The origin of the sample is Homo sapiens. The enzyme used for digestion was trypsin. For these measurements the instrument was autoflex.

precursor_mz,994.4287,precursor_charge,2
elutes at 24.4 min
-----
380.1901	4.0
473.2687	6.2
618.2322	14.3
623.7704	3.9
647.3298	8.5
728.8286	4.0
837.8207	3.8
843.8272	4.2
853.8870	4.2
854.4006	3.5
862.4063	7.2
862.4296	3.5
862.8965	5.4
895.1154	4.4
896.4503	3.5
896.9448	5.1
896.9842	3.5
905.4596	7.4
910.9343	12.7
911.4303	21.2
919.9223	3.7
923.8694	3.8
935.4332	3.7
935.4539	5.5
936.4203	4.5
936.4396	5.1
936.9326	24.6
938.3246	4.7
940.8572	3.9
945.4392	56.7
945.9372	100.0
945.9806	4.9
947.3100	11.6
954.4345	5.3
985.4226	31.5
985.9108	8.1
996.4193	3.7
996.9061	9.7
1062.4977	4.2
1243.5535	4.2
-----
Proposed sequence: S[Phospho]PQRS[Phospho]PLQSAESSPTAGK
Match probability: 90%
Theoretical neutral mass: 1986.8449 Da; Precursor error: -1.0 ppm; Intensity explained: 65%; Bonds covered: 5 of 17; Protein match: Testis-expressed protein 2 (TEX2, Q8IWB9); Organism: Homo sapiens; Order not shown by the fragments: Q3-L7, Q8-E11, P14-K18
Interpreted peaks: y5 (473.27) | b5-H3PO4 (618.23) | y7 (647.33) | y16-NH3++ (853.89) | y16++ (862.41) | y17++ (910.93) | y17++ 13C (911.43) | p-H3PO4++ (945.44) | p-H3PO4++ 13C (945.94) | p-H2O++ (985.42) | p-NH3++ (985.91) | y11 (1062.50) | b11-H3PO4 (1243.55)